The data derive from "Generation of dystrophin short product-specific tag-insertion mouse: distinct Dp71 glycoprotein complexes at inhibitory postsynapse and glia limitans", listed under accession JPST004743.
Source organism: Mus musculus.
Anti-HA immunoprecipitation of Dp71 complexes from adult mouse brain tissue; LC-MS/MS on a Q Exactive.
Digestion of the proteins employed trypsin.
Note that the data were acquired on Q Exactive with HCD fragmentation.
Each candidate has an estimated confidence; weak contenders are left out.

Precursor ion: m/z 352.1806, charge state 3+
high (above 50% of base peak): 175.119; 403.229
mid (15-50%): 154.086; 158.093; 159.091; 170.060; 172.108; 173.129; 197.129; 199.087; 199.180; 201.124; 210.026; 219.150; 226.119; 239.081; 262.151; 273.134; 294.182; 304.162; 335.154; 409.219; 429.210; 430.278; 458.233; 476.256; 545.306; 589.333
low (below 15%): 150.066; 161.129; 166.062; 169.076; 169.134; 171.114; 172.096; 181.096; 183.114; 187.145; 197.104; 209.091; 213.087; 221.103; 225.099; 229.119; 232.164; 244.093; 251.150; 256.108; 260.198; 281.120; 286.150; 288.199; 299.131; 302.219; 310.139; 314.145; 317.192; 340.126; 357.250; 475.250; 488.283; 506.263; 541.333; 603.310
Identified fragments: -
Plausible peptides: no confident match